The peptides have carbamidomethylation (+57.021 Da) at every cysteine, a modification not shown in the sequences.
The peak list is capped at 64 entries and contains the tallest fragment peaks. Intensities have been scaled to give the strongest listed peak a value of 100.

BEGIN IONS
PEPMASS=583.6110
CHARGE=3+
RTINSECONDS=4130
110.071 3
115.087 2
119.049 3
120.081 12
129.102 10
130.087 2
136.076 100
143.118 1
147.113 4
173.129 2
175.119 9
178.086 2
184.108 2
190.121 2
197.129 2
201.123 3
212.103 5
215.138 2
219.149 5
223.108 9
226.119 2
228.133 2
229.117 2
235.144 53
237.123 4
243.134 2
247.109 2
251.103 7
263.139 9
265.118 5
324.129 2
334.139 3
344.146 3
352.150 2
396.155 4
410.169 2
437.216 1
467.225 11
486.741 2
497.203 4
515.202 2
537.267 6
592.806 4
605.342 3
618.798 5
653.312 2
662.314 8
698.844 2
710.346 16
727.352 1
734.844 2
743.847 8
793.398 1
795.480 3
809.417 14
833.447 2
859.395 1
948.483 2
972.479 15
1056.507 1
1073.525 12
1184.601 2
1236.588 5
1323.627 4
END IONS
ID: YVYSYTYVKDYER (99%)
PTMs: none
Elemental formula: C83H113N17O25
Share of listed intensity explained: 74%
Backbone bonds with an ion: 9 of 12
Observed mass: 1747.811 Da
Residues whose order the peaks leave open: Y1-V2, K9-D10, Y11-E12
Fragment assignments: y1 = 175.119, y3 = 467.225, y5 = 710.346, y6 = 809.417, y7 = 972.479, y7^2 = 486.741, y8 = 1073.525, y8^2 = 537.267, y9 = 1236.588, y9^2 = 618.798, y10 = 1323.627, y10^2 = 662.314, y11^2 = 743.847, b2 = 263.139, y8-NH3 = 1056.507, y10-H2O^2 = 653.312, y11-H2O^2 = 734.844, a2 = 235.144, internal YS-CO = 223.108, internal YT-CO = 237.123, internal YT-H2O = 247.109, internal YS = 251.103, internal YT = 265.118, internal SYT-H2O = 334.139, internal SYT = 352.150, immonium Y = 136.076

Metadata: organism=Tenebrio molitor. Sample details: material: ovary; time: 1 days post-eclosion. enzyme=trypsin. Instrument: Q Exactive HF, HCD.